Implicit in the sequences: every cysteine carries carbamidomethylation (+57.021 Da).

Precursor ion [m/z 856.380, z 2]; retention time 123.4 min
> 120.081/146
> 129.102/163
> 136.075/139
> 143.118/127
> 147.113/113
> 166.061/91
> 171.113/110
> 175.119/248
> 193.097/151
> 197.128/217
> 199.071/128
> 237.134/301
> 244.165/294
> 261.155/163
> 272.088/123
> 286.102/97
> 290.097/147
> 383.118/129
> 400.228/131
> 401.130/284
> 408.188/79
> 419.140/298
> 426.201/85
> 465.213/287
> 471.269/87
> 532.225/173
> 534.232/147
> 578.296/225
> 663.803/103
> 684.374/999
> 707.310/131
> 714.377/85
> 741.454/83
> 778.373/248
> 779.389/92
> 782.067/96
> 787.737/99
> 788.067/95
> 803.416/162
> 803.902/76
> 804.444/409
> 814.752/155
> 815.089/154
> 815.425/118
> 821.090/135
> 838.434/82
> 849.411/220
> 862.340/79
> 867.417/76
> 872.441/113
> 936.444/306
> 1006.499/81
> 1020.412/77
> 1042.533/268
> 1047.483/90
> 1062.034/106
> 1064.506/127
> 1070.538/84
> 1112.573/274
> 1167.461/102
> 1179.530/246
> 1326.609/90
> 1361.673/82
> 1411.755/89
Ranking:
  AALM(+15.99)AAFNAADDPM(+15.99)DR | 0.35
  other | 0.65
Neutral mass: 1710.745 Da
Labelled peaks: y1+ 175.12 | y4+ 534.23 | immonium F 120.08 | y10+ 1167.46 | y9+ 1020.41

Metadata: The sample: organism: Synechococcus; treatment: cyanophage infection. Proteins were digested with trypsin. Recorded with HCD fragmentation (instrument: Q Exactive).